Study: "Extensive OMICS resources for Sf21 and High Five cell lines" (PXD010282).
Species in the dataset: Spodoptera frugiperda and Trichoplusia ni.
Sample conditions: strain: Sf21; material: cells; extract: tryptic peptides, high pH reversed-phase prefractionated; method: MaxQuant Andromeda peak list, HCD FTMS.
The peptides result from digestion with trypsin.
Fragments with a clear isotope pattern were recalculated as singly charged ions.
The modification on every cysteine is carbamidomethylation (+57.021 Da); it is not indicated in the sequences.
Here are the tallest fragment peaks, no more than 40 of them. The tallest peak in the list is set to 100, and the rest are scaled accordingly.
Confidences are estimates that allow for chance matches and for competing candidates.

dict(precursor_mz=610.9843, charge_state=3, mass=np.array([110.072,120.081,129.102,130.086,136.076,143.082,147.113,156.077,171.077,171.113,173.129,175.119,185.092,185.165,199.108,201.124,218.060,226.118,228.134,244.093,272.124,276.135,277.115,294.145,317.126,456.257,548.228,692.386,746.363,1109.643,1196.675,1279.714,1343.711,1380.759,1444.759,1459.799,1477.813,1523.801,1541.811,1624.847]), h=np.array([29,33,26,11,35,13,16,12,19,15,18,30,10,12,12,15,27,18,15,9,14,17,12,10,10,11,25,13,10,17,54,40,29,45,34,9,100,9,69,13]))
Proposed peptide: TSTPTM[Oxidation]SSISLPRPPSR [probable]
Modifications: oxidation on M6
Theoretical neutral mass: 1829.9305 Da
Intensity explained: 54%
Fragment annotation:
171.077  b2-H2O
175.119  y1
272.124  b3-H2O
456.257  y4
692.386  y6-NH3
1109.643  y10
1196.675  y11
1279.714  y12-CH4SO
1343.711  y12
1380.759  y13-CH4SO
1444.759  y13
1477.813  y14-CH4SO
1523.801  y14-H2O
1541.811  y14
1624.847  y15-H2O